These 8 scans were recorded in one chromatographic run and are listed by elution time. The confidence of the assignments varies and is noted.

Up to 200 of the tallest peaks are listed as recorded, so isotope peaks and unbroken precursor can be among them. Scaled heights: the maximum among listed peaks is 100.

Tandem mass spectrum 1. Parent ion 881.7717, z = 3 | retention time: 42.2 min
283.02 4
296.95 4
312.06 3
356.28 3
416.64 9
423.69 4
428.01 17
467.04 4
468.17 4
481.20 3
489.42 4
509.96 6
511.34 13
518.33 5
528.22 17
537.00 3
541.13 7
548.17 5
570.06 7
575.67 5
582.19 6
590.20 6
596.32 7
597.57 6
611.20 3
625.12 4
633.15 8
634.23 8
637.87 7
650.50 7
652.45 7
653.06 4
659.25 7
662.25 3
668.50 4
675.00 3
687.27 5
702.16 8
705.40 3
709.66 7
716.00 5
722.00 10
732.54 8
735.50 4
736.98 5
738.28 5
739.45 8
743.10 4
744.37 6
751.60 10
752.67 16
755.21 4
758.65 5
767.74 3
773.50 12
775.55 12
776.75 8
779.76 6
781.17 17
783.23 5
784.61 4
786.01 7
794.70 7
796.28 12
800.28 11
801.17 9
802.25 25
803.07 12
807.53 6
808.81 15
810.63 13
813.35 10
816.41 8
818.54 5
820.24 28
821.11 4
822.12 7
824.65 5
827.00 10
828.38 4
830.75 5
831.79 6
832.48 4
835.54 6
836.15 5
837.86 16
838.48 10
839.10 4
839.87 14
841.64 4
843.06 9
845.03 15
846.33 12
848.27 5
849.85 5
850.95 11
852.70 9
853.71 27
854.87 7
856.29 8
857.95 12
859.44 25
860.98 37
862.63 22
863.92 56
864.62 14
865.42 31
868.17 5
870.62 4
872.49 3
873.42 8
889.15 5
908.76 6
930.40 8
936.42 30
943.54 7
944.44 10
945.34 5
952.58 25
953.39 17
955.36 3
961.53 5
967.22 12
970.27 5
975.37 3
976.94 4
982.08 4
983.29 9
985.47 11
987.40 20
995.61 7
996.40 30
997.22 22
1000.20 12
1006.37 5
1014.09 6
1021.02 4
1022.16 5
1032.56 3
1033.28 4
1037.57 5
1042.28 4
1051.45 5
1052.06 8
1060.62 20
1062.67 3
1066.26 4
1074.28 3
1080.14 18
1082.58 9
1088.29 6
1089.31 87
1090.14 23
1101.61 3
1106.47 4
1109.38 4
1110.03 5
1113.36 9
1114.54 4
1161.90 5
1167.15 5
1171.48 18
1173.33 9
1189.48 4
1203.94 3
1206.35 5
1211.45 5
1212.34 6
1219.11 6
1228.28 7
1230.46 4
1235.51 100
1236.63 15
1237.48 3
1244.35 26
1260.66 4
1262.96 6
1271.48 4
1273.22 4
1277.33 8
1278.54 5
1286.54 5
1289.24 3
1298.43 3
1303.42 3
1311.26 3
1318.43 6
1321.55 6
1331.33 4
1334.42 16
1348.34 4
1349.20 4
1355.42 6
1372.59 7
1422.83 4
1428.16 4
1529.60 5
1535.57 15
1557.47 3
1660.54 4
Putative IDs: {"TSDYGQSETATPALAQ[+0.9840]PQPAKPVER": 0.65, "TSDYGQSETATPALAQPQ[+0.9840]PAKPVER": 0.15, "TSDYGQSETATPALAQPQPAKPVER selected as M+1": 0.10}
Peak labels, taking the likeliest candidate:
b24^2	1235.51
y21^2	1089.31
y19^2	996.40
y20^2	1060.62
y16^2	837.86
y9^2	511.34
y7	796.28
b6-H2O	634.23

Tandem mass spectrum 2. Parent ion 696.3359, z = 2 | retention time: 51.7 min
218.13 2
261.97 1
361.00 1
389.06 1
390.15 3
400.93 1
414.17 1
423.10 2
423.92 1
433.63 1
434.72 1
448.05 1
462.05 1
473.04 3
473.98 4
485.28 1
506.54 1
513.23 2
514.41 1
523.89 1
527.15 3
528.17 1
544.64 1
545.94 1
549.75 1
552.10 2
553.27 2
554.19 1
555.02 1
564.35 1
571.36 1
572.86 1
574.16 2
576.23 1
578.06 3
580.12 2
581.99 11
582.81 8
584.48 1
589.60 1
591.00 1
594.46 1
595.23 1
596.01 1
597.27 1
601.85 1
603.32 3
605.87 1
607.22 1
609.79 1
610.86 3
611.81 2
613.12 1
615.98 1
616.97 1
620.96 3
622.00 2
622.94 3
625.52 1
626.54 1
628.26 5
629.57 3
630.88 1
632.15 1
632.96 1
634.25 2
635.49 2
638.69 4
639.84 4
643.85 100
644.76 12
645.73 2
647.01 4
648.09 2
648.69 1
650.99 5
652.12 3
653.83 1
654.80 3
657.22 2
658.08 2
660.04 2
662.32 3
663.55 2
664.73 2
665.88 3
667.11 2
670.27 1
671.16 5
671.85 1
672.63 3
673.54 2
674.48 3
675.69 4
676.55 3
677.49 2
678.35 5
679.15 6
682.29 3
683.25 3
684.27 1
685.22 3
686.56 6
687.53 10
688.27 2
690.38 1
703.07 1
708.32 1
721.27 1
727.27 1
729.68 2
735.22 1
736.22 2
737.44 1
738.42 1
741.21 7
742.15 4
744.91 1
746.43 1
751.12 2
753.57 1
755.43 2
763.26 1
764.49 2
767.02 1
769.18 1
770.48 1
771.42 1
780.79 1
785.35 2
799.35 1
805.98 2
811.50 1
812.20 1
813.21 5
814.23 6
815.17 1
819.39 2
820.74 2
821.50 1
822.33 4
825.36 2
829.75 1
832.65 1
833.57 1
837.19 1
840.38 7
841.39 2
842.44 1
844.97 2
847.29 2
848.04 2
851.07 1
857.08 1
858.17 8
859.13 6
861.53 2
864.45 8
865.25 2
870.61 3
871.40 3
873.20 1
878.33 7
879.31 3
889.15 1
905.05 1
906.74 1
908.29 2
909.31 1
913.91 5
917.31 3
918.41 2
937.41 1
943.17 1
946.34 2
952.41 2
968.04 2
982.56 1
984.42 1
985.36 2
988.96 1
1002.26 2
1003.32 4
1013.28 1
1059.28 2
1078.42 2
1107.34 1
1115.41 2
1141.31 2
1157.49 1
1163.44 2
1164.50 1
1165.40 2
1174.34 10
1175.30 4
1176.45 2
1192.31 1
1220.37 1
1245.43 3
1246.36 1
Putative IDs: {"N[+0.9840]IC[+57.0215]YVITHGDAK": 0.99}
Monoisotopic mass: 1390.6551 Da; Order not fixed by the main ion series: N1-I2, G9-D10
Peak labels:
y10^2	581.99
b10	1174.34
y8	840.38
y7	741.21
y6	628.26
b5	650.99
b10 M+1	1175.30
y9	1003.32
y8-H2O	822.33
y7 M+1	742.15
y4	390.15
y5	527.15
b11	1245.43
b5 M+1	652.12
y8 M+1	841.39
y10	1163.44
y10 M+1	1164.50
b11 M+1	1246.36
y5 M+1	528.17

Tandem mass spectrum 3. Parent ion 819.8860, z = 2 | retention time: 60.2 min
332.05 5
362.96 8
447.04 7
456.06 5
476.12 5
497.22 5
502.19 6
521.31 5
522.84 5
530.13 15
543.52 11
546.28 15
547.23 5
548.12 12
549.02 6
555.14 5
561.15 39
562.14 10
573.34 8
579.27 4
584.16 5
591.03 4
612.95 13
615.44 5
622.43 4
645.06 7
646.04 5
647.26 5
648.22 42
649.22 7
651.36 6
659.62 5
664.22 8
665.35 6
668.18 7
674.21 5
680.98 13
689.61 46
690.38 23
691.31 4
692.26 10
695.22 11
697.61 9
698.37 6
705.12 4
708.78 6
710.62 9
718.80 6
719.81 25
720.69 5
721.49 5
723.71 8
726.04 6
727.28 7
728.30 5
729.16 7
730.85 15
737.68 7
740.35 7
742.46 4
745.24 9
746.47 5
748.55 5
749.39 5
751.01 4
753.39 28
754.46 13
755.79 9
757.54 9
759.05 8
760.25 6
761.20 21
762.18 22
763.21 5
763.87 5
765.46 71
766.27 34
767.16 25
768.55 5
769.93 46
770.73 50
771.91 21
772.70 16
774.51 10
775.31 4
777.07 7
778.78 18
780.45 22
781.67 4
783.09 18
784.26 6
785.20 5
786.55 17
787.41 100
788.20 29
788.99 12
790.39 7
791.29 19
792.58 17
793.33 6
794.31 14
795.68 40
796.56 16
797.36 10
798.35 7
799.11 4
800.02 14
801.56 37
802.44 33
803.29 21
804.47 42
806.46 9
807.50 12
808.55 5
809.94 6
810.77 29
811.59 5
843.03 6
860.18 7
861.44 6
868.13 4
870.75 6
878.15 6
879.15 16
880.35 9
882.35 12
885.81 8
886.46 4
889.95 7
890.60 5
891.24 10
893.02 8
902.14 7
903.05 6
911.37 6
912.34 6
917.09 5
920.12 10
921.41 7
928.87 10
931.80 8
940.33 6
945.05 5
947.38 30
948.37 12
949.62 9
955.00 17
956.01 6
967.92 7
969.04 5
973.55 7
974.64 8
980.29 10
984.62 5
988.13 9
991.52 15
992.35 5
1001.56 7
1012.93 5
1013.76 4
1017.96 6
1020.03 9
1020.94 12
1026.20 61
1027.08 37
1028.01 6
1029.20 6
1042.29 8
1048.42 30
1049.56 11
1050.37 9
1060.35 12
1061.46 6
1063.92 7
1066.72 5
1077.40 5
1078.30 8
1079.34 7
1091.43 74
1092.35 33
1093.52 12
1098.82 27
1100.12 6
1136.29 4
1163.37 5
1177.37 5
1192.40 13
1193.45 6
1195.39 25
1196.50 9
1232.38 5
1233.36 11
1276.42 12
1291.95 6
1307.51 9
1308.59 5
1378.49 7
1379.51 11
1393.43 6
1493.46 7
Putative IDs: {"IFAN[+0.9840]TPDSGC[+57.0215]VLGMR": 0.60}
Peak labels:
y10	1091.43
y13^2	689.61
y10 M+1	1092.35
p-H2O^2	810.77
y7	792.58
b5-H2O	530.13
y10^2	546.28
y11	1192.40
b5	548.12
b12	1276.42
y12	1307.51
y11 M+1	1193.45
y8-H2O	861.44
b5 M+1	549.02
y4	476.12
y12 M+1	1308.59
b9-H2O	886.46

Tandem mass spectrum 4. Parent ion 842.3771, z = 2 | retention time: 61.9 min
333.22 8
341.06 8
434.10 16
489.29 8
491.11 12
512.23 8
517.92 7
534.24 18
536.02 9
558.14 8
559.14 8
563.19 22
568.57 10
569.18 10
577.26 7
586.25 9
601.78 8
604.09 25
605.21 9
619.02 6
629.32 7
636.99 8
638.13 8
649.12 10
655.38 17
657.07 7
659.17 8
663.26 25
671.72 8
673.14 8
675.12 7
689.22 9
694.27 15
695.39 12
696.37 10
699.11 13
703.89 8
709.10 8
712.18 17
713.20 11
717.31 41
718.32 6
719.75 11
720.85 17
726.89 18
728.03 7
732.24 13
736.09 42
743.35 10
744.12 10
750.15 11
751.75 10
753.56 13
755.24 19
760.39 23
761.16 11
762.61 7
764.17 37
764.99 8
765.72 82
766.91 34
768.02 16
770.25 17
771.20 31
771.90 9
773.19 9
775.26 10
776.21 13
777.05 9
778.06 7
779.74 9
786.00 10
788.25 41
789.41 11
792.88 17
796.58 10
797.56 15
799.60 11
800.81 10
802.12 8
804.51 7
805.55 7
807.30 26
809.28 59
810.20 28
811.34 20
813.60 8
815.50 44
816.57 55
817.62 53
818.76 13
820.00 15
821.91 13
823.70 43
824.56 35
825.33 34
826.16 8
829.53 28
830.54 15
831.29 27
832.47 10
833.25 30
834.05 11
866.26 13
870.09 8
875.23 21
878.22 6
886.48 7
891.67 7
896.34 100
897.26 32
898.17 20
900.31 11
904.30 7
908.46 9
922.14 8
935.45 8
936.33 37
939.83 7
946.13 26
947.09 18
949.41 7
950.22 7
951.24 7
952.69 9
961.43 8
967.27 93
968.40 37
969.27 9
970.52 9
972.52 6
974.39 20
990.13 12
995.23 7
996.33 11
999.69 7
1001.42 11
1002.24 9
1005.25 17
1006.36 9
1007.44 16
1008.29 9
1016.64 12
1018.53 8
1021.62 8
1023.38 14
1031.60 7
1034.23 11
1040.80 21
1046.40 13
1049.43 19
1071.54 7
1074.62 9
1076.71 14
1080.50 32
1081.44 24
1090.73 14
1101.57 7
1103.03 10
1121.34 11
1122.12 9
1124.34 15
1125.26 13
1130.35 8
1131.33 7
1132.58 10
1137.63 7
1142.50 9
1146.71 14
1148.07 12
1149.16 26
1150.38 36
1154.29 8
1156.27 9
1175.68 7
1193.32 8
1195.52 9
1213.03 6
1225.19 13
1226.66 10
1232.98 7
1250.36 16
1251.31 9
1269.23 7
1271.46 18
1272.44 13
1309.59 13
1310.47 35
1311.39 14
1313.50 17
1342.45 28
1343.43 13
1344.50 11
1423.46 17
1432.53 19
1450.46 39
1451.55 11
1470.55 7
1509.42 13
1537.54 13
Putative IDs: {"MEIDDLASN[+0.9840]METVSK": 0.98}
Monoisotopic mass: 1682.7379 Da; Order not fixed by the main ion series: M1-I3
Peak labels:
y8	896.34
y9	967.27
y7	809.28
b7	788.25
b6	717.31
b13	1450.46
y9 M+1	968.40
y12	1310.47
y10	1080.50
y8 M+1	897.26
p-H2O^2	833.25
y7 M+1	810.20
b5	604.09
y10 M+1	1081.44
y5	563.19
b8	875.23
b13-H2O	1432.53
b7-H2O	770.25
y4	434.10
b11	1250.36
y6	694.27
y12 M+1	1311.39
b14	1537.54
b10	1121.34
b13 M+1	1451.55
b7 M+1	789.41
a6	689.22
b11 M+1	1251.31
y11	1195.52
b5 M+1	605.21
y3	333.22
y9-H2O	949.41
y8-H2O	878.22
b6 M+1	718.32

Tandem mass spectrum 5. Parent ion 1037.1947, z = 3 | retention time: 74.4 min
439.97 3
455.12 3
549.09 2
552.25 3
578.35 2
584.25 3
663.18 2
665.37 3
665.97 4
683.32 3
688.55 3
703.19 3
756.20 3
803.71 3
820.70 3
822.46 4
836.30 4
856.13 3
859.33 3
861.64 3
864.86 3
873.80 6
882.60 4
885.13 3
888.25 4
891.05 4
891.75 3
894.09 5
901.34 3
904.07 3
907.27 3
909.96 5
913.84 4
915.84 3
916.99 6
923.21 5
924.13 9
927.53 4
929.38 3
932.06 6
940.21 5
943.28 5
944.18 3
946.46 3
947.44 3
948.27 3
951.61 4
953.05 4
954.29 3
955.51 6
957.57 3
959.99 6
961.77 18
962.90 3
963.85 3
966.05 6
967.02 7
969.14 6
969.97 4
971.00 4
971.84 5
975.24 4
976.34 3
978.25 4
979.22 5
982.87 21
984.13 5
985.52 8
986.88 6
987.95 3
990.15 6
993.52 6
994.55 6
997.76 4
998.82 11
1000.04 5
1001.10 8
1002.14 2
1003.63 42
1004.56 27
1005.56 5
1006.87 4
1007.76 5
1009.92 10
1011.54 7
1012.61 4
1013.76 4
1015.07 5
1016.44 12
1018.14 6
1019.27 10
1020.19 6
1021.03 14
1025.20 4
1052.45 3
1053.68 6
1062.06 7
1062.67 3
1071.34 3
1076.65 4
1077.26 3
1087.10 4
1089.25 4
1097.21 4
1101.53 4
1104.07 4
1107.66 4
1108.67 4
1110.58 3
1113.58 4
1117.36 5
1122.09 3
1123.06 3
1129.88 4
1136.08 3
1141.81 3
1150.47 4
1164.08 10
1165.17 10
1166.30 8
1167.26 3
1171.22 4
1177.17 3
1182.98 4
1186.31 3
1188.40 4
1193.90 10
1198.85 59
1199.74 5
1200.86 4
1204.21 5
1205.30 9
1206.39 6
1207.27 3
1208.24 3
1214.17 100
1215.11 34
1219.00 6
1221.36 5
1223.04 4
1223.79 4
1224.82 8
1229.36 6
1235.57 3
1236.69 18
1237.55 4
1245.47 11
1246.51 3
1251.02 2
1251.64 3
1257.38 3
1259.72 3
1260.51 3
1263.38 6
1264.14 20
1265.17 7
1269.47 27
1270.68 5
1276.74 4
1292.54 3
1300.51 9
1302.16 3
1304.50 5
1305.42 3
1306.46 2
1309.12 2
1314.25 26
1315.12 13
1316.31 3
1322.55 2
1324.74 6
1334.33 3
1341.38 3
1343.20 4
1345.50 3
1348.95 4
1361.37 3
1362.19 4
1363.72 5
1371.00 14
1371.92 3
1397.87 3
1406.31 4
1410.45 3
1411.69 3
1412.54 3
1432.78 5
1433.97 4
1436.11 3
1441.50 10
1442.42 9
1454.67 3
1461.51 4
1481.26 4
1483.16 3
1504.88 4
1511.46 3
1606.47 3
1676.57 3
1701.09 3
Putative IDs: {"VQAALTVPSHPYGITLLNCDGHSMTLGWK": 0.85}
Monoisotopic mass: 3108.5525 Da; Order not fixed by the main ion series: V1-Q2, P8-P11, Y12-D20, G21-H22, S23-K29
Peak labels:
y22^2	1214.17
y24^2	1314.25
y27^3	961.77
a12	1236.69
y25^2	1371.00
y9	1016.44
y27^2	1441.50
y22-H2O^2	1205.30
b11	1101.53
y7	822.46
b6	584.25
b7	683.32

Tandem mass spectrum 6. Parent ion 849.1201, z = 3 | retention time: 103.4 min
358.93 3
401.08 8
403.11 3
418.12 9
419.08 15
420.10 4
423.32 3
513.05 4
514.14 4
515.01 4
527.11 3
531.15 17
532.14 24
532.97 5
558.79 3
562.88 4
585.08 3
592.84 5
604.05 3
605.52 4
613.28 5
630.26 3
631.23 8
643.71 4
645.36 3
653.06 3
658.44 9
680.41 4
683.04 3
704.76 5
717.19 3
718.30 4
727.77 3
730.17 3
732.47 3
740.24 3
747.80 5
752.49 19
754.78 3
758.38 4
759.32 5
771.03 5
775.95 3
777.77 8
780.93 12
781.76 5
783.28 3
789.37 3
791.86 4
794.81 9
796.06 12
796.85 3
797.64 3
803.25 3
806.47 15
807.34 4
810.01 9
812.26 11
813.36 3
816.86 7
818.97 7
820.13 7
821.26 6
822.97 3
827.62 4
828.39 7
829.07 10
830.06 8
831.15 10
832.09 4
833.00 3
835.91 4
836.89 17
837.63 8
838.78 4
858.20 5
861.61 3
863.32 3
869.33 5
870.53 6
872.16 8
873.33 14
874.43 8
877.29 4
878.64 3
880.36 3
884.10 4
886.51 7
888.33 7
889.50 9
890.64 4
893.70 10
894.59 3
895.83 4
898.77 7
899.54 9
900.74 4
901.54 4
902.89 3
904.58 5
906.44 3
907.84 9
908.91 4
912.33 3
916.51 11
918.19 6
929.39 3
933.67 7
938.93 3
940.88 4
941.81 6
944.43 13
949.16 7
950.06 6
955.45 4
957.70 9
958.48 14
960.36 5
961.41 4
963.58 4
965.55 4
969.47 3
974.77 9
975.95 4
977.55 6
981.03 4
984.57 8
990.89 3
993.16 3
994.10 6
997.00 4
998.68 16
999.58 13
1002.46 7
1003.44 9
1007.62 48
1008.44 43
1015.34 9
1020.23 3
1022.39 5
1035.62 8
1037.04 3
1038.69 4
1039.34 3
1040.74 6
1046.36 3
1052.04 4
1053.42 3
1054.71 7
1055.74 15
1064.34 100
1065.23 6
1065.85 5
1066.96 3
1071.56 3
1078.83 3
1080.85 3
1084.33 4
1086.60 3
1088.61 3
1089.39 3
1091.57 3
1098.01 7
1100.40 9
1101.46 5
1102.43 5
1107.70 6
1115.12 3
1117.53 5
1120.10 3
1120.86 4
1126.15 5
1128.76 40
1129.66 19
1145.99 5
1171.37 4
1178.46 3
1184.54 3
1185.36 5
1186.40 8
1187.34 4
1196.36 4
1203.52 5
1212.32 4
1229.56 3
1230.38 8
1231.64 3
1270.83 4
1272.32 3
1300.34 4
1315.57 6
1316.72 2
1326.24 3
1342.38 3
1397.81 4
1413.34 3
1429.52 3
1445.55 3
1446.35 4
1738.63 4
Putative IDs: {"ELFLKEEISLLEDLNQVIEN[+0.9840]R": 0.55, "ELFLKEEISLLEDLNQ[+0.9840]VIENR": 0.25, "ELFLKEEISLLEDLN[+0.9840]QVIENR": 0.10}
Too few site-determining ions to place the modification firmly.
Peak labels, taking the likeliest candidate:
b18^2	1064.34
b17^2	1007.62
b19^2	1128.76
y4	532.14
b14^2	836.89
b17-H2O^2	998.68
y3	419.08
y7	873.33
y15^2 or b15^2	893.70
y14^2	829.07
y16^2 or b16^2	957.70
b7	889.50
b11^2	658.44
b8-H2O	984.57
y5 or b5	631.23
y3-H2O	401.08
y7 M+1	874.43
b8	1002.46
b11	1315.57
y6	759.32
y4 M+1	532.97
y3 M+1	420.10
b7 M+1	890.64
b11 M+1	1316.72

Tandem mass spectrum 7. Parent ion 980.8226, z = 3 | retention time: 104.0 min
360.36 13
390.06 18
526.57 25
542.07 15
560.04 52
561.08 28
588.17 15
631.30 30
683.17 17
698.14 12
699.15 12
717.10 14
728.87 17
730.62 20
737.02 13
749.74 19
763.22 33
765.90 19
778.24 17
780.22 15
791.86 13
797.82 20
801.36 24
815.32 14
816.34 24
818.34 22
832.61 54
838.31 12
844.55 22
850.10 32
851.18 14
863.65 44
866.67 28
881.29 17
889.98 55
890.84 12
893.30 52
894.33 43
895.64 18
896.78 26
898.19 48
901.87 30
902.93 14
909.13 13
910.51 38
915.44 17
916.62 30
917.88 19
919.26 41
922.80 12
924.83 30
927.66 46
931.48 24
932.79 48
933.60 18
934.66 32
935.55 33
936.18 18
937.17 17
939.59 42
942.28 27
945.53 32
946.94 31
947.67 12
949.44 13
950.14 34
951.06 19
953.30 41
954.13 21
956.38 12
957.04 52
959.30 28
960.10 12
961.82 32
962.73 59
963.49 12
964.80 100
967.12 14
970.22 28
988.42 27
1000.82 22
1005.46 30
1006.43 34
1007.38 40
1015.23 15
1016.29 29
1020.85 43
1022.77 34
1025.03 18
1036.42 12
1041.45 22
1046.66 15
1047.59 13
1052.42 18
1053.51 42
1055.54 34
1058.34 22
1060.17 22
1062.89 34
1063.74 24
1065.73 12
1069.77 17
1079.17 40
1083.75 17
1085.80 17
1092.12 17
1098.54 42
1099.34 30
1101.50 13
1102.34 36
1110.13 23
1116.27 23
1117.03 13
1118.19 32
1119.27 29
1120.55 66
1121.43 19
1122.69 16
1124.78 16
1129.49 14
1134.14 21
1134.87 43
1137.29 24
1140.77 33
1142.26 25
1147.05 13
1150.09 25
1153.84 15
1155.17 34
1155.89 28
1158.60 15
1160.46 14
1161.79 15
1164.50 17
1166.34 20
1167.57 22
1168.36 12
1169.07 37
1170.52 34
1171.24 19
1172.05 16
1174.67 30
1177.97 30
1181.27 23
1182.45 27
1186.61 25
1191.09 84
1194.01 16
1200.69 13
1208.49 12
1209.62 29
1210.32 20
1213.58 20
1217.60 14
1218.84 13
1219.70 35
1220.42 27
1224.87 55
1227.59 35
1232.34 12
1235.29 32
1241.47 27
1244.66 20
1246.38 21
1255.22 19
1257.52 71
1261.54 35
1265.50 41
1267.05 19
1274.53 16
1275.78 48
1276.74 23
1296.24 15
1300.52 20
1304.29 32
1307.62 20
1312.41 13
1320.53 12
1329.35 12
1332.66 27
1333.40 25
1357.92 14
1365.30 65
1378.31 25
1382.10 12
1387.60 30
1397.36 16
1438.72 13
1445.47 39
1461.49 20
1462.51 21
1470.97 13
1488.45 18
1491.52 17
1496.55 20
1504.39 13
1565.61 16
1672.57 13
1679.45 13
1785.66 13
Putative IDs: {"LLTMEINPDYAAITQQMLDFAGLQDK selected as M+1": 0.85}
Monoisotopic mass: 2938.4456 Da; Order not fixed by the main ion series: L1-E5, I6-N7, P8-D9, Y10-A11, I13-Q15, G22-L23, Q24-D25
Peak labels:
y5	560.04
y17^2	957.04
y8	893.30
b23^2	1275.78
y11	1265.50
b11	1261.54
y9	1006.43
y19^2	1062.89
b20^2	1155.17
y6	631.30
b16^2	901.87
b12	1332.66
y10	1137.29
y3	390.06
y7	778.24
b25^2	1397.36
b5	588.17
b7	815.32

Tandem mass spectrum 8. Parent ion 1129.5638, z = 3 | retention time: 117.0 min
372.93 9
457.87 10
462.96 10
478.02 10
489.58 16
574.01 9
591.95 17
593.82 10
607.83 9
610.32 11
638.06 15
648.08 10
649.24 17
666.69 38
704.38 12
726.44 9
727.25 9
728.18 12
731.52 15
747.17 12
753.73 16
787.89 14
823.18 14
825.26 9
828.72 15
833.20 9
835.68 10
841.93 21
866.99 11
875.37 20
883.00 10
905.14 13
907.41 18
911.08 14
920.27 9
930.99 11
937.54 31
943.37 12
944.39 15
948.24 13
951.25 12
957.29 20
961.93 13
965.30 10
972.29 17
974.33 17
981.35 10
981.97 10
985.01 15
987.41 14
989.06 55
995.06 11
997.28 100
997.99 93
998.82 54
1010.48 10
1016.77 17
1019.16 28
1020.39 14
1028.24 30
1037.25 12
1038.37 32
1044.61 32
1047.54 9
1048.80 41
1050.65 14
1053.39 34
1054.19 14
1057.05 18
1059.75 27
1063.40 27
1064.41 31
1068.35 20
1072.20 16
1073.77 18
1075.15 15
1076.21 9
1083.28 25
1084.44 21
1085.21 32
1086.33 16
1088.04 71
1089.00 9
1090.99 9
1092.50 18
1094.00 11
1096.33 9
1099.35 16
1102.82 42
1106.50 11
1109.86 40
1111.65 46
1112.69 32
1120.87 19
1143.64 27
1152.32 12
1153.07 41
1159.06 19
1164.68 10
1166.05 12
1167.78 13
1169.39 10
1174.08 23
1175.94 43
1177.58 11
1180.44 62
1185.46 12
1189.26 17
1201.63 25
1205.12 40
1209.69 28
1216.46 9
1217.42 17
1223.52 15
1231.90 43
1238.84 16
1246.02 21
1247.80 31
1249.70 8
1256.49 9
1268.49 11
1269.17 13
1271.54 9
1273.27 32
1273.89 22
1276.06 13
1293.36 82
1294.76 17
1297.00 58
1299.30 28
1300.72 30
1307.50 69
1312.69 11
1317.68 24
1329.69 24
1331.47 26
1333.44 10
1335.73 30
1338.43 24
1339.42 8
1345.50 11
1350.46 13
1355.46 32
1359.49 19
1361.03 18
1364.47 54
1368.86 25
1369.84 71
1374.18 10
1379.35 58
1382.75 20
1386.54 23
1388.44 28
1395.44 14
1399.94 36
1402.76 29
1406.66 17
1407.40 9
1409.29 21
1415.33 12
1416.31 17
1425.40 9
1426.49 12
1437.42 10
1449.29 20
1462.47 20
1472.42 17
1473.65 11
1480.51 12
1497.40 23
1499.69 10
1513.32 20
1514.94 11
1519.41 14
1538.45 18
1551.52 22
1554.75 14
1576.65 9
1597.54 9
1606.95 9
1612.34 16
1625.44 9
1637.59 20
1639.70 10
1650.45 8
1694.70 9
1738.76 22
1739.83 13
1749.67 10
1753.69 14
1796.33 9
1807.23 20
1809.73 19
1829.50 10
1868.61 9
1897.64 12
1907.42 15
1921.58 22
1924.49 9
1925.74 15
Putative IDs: unassigned

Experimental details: The peptides come from proteins digested with trypsin. Precursor fragmentation: CID. MS2 resolution: low (0.5 m/z tolerance).